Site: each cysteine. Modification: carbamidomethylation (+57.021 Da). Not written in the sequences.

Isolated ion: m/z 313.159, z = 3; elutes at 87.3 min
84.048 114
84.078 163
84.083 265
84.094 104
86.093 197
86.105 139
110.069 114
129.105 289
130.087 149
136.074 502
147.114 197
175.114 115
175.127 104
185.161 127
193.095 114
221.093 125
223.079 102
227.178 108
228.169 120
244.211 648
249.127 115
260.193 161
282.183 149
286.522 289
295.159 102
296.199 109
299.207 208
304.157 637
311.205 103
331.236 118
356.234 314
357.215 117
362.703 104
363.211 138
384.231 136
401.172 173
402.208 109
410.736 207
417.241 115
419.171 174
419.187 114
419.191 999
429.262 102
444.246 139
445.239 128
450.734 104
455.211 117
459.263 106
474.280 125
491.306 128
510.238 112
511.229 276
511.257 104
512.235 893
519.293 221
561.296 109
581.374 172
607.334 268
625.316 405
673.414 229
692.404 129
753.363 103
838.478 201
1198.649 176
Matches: not identified
Measured neutral mass: 936.455 Da

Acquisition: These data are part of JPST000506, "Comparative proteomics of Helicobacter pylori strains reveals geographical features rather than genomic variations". Recorded for this sample: organism: Helicobacter pylori. The proteins were cleaved with trypsin.